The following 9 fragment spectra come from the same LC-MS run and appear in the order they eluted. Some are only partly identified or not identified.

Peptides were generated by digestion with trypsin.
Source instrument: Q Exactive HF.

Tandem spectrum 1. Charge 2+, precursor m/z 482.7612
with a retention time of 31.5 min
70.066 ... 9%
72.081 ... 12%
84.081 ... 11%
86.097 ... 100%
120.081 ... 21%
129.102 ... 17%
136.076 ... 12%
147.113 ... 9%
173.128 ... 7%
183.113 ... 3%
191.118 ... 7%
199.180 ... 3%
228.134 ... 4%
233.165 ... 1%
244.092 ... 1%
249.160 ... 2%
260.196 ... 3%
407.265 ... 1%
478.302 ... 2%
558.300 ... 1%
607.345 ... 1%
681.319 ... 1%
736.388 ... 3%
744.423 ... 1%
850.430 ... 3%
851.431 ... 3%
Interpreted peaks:
y1 +K: 147.113
y2 +L: 260.196
y3 +F: 407.265
y4 +A: 478.302
y5 +E: 607.345
y6 +E: 736.388
y7 +N: 850.430
b2 +IN: 228.134
y1-H2O: 129.102
int. NE: 244.092
immonium K-NH3: 84.081
immonium L/I: 86.097
immonium F: 120.081
y7 M+1: 851.431
Matches:
1) INEEAFLK as its M+1 isotope | 0.99
Modified residues: none; Monoisotopic mass: 962.5073 Da; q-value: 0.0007

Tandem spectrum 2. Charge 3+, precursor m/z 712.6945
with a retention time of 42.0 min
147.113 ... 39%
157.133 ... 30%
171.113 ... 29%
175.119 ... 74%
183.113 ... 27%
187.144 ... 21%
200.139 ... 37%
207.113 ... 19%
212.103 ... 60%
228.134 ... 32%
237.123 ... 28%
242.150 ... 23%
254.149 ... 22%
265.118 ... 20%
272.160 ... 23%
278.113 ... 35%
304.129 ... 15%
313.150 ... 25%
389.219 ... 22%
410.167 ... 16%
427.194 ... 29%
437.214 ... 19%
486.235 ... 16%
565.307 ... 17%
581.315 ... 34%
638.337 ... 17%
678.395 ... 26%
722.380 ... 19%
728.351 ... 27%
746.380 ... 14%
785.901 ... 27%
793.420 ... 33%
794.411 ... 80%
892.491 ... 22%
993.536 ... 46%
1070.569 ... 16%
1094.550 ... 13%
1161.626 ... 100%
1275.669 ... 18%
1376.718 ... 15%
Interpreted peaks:
y1 +R: 175.119
y3 +FD: 437.214
y4 +K: 565.307
y5 +L: 678.395
y6 +D: 793.420
y7 +V: 892.491
y8 +T: 993.536
y10 +PA: 1161.626
y10++: 581.315
y11 +N: 1275.669
y11++: 638.337
y12 +T: 1376.718
y14++ +PN: 794.411
b2 +IG: 171.113
b3 +T: 272.160
y14-NH3++: 785.901
b3-H2O: 254.149
int. NP: 212.103
int. TY-CO: 237.123
int. TY: 265.118
int. YN: 278.113
int. PNT: 313.150
int. NPNT: 427.194
Matches:
1) IGTYNPNTNPATVDLKFDR | 0.75
2) something unlisted | 0.25

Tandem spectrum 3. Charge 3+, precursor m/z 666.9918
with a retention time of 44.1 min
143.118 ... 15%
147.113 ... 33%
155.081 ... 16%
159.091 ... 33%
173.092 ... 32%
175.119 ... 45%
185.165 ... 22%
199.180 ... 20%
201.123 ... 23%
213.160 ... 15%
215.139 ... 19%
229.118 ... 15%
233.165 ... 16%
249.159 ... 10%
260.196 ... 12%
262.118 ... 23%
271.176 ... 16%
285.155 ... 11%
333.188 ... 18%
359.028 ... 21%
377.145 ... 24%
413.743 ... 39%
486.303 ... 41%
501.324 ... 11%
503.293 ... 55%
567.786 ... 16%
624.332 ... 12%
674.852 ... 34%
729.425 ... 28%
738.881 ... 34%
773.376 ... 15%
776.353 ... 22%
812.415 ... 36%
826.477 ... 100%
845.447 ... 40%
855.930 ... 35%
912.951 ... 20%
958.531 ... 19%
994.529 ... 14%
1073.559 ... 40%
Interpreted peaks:
y1 +R: 175.119
y4 +GRI: 501.324
y9++: 567.786
y10++ +L: 624.332
y11++ +T: 674.852
y12++ +Q: 738.881
y13++ +F: 812.415
y14++ +S: 855.930
y15++ +N: 912.951
y2-NH3: 271.176
Matches:
1) SSNSFQTLFENQN(deam)GRIR | 0.80
2) SSNSFQTLFEN(deam)QNGRIR | 0.10
3) SSNSFQTLFENQ(deam)NGRIR | 0.05

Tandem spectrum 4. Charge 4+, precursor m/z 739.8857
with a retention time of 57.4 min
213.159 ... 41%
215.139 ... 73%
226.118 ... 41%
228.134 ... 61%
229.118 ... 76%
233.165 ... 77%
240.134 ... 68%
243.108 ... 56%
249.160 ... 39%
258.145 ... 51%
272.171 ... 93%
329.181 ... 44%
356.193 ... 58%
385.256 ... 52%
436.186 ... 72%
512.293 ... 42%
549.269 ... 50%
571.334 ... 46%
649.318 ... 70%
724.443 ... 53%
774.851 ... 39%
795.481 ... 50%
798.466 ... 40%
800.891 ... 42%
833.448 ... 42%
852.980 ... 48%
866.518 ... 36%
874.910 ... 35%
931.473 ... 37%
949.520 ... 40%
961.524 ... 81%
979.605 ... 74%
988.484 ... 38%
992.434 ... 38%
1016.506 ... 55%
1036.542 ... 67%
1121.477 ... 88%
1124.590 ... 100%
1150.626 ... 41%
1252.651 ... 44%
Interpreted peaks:
y3 +C(cam)EK: 436.186
y4 +I: 549.269
y8: 992.434
y9 +E: 1121.477
b4: 512.293
b6 +VL: 724.443
b7 +A: 795.481
b8 +A: 866.518
b9 +L: 979.605
y2-H2O: 258.145
int. INQ: 356.193
Matches:
1) RINQVLAALKENGINSIEEANEIC(cam)EK as its M+1 isotope | 0.45
2) RINQVLAALKEN(deam)GINSIEEANEIC(cam)EK | 0.40
3) RINQVLAALKENGIN(deam)SIEEANEIC(cam)EK | 0.05

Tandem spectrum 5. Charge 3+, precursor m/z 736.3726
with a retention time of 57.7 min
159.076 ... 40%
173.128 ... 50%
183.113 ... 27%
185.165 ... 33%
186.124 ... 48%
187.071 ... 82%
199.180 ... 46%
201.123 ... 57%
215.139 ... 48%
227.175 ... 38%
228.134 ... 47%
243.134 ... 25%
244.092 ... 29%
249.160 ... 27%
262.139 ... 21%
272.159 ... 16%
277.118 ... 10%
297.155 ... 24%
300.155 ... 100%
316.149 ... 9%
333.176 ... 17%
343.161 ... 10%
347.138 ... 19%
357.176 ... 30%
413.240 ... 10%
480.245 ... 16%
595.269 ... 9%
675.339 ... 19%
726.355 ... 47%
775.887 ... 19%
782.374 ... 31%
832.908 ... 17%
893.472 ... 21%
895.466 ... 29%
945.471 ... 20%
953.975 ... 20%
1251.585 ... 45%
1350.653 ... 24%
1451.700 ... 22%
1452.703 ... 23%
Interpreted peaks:
y2 +DK: 262.139
y3 +A: 333.176
y4 +F: 480.245
y5 +D: 595.269
y8 +GKI: 893.472
y11 +DEN: 1251.585
y12 +V: 1350.653
y13 +T: 1451.700
y13++: 726.355
y14++ +V: 775.887
y15++ +N: 832.908
y17++ +LE: 953.975
b2 +DA: 187.071
b3 +L: 300.155
b4 +L: 413.240
y3-NH3: 316.149
a2: 159.076
a3: 272.159
int. VT-CO: 173.128
int. VT-H2O: 183.113
int. GK: 186.124
int. LL-CO: 199.180
int. VT: 201.123
int. LE-CO: 215.139
int. LL: 227.175
int. LE: 243.134
int. EN: 244.092
int. ENV: 343.161
int. LEN: 357.176
y13 M+1: 1452.703
Matches:
1) DALLENVTVDENGKIDFADK as its M+1 isotope | 0.99
Modified residues: none; Monoisotopic mass: 2205.0801 Da; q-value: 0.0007

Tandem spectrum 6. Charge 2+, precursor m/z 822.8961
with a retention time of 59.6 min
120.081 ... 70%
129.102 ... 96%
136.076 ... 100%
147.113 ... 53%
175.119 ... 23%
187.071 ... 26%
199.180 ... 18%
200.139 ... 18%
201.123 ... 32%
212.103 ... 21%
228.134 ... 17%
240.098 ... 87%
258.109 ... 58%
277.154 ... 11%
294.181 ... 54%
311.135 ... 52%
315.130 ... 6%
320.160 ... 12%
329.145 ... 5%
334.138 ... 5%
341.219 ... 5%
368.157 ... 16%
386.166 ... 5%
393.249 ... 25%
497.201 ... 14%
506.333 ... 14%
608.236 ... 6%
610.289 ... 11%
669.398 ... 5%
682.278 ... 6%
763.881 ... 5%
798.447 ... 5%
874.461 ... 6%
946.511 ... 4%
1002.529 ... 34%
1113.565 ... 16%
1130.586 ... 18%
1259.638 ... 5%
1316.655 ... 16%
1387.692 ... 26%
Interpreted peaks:
y1 +K: 147.113
y2 +F: 294.181
y3 +V: 393.249
y4 +I: 506.333
y5 +Y: 669.398
y8 +GFE: 1002.529
y9 +Q: 1130.586
y10 +E: 1259.638
y11 +G: 1316.655
y12 +A: 1387.692
b2 +EQ: 258.109
b3 +A: 329.145
b4 +G: 386.166
y1-H2O: 129.102
y2-NH3: 277.154
y9-NH3: 1113.565
b2-H2O: 240.098
b3-H2O: 311.135
b4-H2O: 368.157
b5-H2O: 497.201
b7-H2O: 682.278
int. GE: 187.071
int. GEQ: 315.130
int. GFE: 334.138
immonium F: 120.081
immonium Y: 136.076
Matches:
1) EQAGEQGFEYIVFK | 0.99
Modified residues: none; Monoisotopic mass: 1643.7831 Da; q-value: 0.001; Termini: one end was not made by the enzyme

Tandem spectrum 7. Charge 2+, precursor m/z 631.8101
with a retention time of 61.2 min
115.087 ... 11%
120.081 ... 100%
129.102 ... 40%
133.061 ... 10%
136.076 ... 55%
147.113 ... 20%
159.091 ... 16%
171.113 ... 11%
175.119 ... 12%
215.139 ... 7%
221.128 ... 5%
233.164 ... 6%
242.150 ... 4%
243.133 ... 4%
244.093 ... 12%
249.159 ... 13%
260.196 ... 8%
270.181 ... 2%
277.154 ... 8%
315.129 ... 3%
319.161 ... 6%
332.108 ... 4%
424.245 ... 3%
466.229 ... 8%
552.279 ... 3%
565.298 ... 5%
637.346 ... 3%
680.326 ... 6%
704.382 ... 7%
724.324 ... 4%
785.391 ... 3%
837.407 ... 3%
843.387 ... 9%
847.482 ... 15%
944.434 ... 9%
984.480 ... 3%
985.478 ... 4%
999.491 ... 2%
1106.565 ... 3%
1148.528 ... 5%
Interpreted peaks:
y1 +K: 147.113
y3 +GD: 319.161
y4 +F: 466.229
y5 +V: 565.298
y6 +D: 680.326
y7 +Y: 843.387
y8 +T: 944.434
y10 +GF: 1148.528
b2 +LG: 171.113
y1-H2O: 129.102
immonium F: 120.081
immonium Y: 136.076
Matches:
1) LGFTYDVFGDK as its M+1 isotope | 0.99
Modified residues: none; Monoisotopic mass: 1260.6027 Da; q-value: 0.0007

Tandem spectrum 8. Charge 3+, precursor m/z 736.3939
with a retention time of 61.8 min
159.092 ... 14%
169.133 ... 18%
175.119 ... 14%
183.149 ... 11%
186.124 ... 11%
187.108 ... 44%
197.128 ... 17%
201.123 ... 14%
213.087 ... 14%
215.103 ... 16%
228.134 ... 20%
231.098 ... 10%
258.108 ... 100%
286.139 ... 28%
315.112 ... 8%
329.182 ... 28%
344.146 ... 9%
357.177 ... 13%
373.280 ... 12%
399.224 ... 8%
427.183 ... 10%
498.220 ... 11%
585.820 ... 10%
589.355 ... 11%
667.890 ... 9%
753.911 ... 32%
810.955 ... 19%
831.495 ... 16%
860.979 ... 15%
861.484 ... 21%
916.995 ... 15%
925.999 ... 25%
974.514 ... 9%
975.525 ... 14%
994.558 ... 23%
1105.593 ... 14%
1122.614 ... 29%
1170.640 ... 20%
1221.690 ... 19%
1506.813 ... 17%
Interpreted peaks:
y3 +LLK: 373.280
y5 +TD: 589.355
y7 +NK: 831.495
y8 +Y: 994.558
y9 +Q: 1122.614
y10 +V: 1221.690
y11++ +L: 667.890
y13 +GD: 1506.813
y13++: 753.911
y15++ +TL: 860.979
b3 +AAD: 258.108
b4 +V: 357.177
y9-NH3: 1105.593
a4: 329.182
int. DV-CO: 187.108
int. ET-H2O: 213.087
int. DV: 215.103
int. VQ: 228.134
int. ET: 231.098
int. ADV: 286.139
int. DVE: 344.146
int. LGDL: 399.224
y15++ M+1: 861.484
Matches:
1) AADVETLGDLVQYNKTDLLK as its M+1 isotope | 0.99
Modified residues: none; Monoisotopic mass: 2205.1529 Da; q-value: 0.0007

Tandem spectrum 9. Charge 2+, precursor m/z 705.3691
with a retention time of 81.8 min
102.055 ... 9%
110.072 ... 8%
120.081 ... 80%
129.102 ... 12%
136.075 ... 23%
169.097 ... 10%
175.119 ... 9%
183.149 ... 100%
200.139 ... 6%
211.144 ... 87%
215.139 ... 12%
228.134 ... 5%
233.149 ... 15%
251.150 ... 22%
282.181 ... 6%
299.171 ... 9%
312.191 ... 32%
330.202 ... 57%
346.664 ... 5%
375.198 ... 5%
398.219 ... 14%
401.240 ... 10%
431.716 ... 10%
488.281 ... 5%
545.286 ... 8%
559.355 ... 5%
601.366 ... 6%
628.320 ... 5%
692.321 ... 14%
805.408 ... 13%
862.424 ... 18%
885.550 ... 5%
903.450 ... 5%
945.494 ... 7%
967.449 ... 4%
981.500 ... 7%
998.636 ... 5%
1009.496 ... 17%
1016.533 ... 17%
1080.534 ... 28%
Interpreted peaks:
y2 +LT: 233.149
y3 +P: 330.202
y4 +A: 401.240
b2 +LH: 251.150
b3 +F: 398.219
b4 +F: 545.286
b5 +M(ox): 692.321
b6 +I: 805.408
b7 +G: 862.424
b7++: 431.716
b8 +F: 1009.496
b9 +A: 1080.534
y1-H2O: 102.055
y2-H2O: 215.139
y3-H2O: 312.191
b5-CH4SO: 628.320
b8-CH4SO: 945.494
b9-CH4SO: 1016.533
a8: 981.500
int. AP: 169.097
int. PL-CO: 183.149
int. PL: 211.144
int. APL: 282.181
immonium H: 110.072
immonium F: 120.081
Matches:
1) LHFFM(ox)IGFAPLT | 0.99
Modified residues: oxidation on M5; Monoisotopic mass: 1408.7213 Da; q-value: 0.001; Termini: one end was not made by the enzyme